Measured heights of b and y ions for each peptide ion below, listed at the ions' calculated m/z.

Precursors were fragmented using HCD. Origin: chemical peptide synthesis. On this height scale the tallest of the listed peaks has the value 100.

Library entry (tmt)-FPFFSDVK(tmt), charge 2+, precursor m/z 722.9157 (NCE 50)
Masse 376.276 Int. 87 = y(1)
Masse 377.239 Int. 100 = b(1)
Masse 474.291 Int. 17 = b(2)
Masse 475.344 Int. 87 = y(2)
Masse 590.371 Int. 15 = y(3)
Masse 621.360 Int. 13 = b(3)
Masse 677.403 Int. 19 = y(4)
Masse 768.428 Int. 2 = b(4)
Masse 824.472 Int. 8 = y(5)
Masse 970.487 Int. 4 = b(6)
Masse 1068.593 Int. 3 = y(7)

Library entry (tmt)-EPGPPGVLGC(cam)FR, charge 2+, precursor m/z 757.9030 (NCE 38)
Masse 175.119 Int. 12 = y(1)
Masse 322.187 Int. 4 = y(2)
Masse 359.213 Int. 100 = b(1)
Masse 453.237 Int. 7 = y(8)(2+)
Masse 456.266 Int. 5 = b(2)
Masse 482.218 Int. 1 = y(3)
Masse 501.763 Int. 21 = y(9)(2+)
Masse 513.287 Int. 13 = b(3)
Masse 539.240 Int. 6 = y(4)
Masse 578.800 Int. 4 = y(11)(2+)
Masse 610.340 Int. 2 = b(4)
Masse 652.324 Int. 6 = y(5)
Masse 751.392 Int. 2 = y(6)
Masse 764.414 Int. 6 = b(6)
Masse 808.413 Int. 5 = y(7)
Masse 863.482 Int. 7 = b(7)
Masse 905.466 Int. 13 = y(8)
Masse 976.567 Int. 2 = b(8)
Masse 1002.519 Int. 7 = y(9)
Masse 1033.588 Int. 2 = b(9)
Masse 1059.540 Int. 7 = y(10)
Masse 1156.593 Int. 55 = y(11)

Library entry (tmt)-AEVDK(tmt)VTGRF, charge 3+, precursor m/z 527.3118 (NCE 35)
Masse 166.086 Int. 17 = y(1)
Masse 301.207 Int. 15 = b(1)
Masse 322.187 Int. 2 = y(2)
Masse 379.209 Int. 3 = y(3)
Masse 430.250 Int. 20 = b(2)
Masse 468.795 Int. 100 = y(6)(2+)
Masse 480.257 Int. 5 = y(4)
Masse 501.305 Int. 42 = b(5)(2+)
Masse 526.309 Int. 3 = y(7)(2+)
Masse 529.318 Int. 4 = b(3)
Masse 550.839 Int. 26 = b(6)(2+)
Masse 575.843 Int. 9 = y(8)(2+)
Masse 601.363 Int. 9 = b(7)(2+)
Masse 629.874 Int. 11 = b(8)(2+)
Masse 640.364 Int. 11 = y(9)(2+)
Masse 644.345 Int. 26 = b(4)

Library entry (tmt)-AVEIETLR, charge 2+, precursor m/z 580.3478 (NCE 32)
Masse 175.119 Int. 80 = y(1)
Masse 288.203 Int. 7 = y(2)
Masse 301.207 Int. 23 = b(1)
Masse 389.251 Int. 38 = y(3)
Masse 400.276 Int. 15 = b(2)
Masse 518.293 Int. 6 = y(4)
Masse 529.318 Int. 62 = b(3)
Masse 631.377 Int. 43 = y(5)
Masse 642.402 Int. 44 = b(4)
Masse 760.420 Int. 28 = y(6)
Masse 771.445 Int. 100 = b(5)
Masse 859.488 Int. 42 = y(7)
Masse 872.493 Int. 79 = b(6)
Masse 985.577 Int. 31 = b(7)

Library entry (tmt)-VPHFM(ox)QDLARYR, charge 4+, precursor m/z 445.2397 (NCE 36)
Masse 175.119 Int. 14 = y(1)
Masse 282.179 Int. 27 = b(3)(2+)
Masse 283.164 Int. 2 = y(4)(2+)
Masse 329.239 Int. 100 = b(1)
Masse 338.182 Int. 8 = y(2)
Masse 339.706 Int. 49 = y(5)(2+)
Masse 355.713 Int. 6 = b(4)(2+)
Masse 426.291 Int. 29 = b(2)
Masse 461.249 Int. 15 = y(7)(2+)
Masse 483.907 Int. 1 = y(11)(3+)
Masse 493.260 Int. 1 = b(6)(2+)
Masse 534.766 Int. 5 = y(8)(2+)
Masse 550.773 Int. 5 = b(7)(2+)
Masse 563.350 Int. 23 = b(3)
Masse 565.320 Int. 2 = y(4)
Masse 608.301 Int. 3 = y(9)(2+)
Masse 678.405 Int. 3 = y(5)
Masse 710.419 Int. 1 = b(4)
Masse 793.432 Int. 2 = y(6)

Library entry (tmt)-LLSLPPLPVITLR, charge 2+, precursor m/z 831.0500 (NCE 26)
Masse 175.119 Int. 7 = y(1)
Masse 343.254 Int. 20 = b(1)
Masse 389.251 Int. 2 = y(3)
Masse 456.338 Int. 20 = b(2)
Masse 503.326 Int. 2 = y(9)(2+)
Masse 543.370 Int. 22 = b(3)
Masse 656.454 Int. 83 = b(4)
Masse 698.456 Int. 3 = y(6)
Masse 753.507 Int. 3 = b(5)
Masse 908.593 Int. 5 = y(8)
Masse 963.644 Int. 6 = b(7)
Masse 1005.646 Int. 100 = y(9)
Masse 1118.730 Int. 8 = y(10)
Masse 1159.765 Int. 2 = b(9)
Masse 1205.762 Int. 16 = y(11)
Masse 1272.849 Int. 1 = b(10)
Masse 1318.846 Int. 14 = y(12)
Masse 1486.981 Int. 2 = b(12)

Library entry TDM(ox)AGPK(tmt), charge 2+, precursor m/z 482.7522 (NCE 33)
Masse 217.082 Int. 9 = b(2)
Masse 364.117 Int. 28 = b(3)
Masse 374.715 Int. 14 = y(5)(2+)
Masse 376.276 Int. 17 = y(1)
Masse 432.228 Int. 1 = y(6)(2+)
Masse 435.154 Int. 6 = b(4)
Masse 473.328 Int. 90 = y(2)
Masse 492.176 Int. 4 = b(5)
Masse 530.350 Int. 100 = y(3)
Masse 601.387 Int. 66 = y(4)
Masse 748.422 Int. 5 = y(5)

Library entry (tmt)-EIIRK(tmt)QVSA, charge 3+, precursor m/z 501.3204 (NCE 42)
Masse 177.087 Int. 36 = y(2)
Masse 276.155 Int. 2 = y(3)
Masse 359.213 Int. 67 = b(1)
Masse 371.245 Int. 11 = b(4)(2+)
Masse 459.290 Int. 3 = y(6)(2+)
Masse 472.297 Int. 100 = b(2)
Masse 515.832 Int. 8 = y(7)(2+)
Masse 549.874 Int. 26 = b(5)(2+)
Masse 572.374 Int. 37 = y(8)(2+)
Masse 585.381 Int. 35 = b(3)
Masse 613.903 Int. 4 = b(6)(2+)
Masse 741.482 Int. 10 = b(4)
Masse 761.472 Int. 8 = y(5)

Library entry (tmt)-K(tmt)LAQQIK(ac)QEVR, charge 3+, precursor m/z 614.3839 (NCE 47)
Masse 175.119 Int. 97 = y(1)
Masse 274.187 Int. 100 = y(2)
Masse 294.218 Int. 52 = b(1)(2+)
Masse 350.760 Int. 39 = b(2)(2+)
Masse 386.278 Int. 50 = b(3)(2+)
Masse 403.230 Int. 12 = y(3)
Masse 450.308 Int. 64 = b(4)(2+)
Masse 514.337 Int. 72 = b(5)(2+)
Masse 531.289 Int. 17 = y(4)
Masse 570.879 Int. 17 = b(6)(2+)
Masse 587.428 Int. 41 = b(1)
Masse 655.932 Int. 5 = b(7)(2+)
Masse 700.512 Int. 12 = b(2)
Masse 701.394 Int. 23 = y(5)
Masse 771.549 Int. 9 = b(3)
Masse 814.478 Int. 12 = y(6)
Masse 899.608 Int. 15 = b(4)
Masse 942.537 Int. 9 = y(7)
Masse 1027.666 Int. 9 = b(5)
Masse 1070.595 Int. 5 = y(8)
Masse 1141.632 Int. 5 = y(9)
Masse 1254.716 Int. 7 = y(10)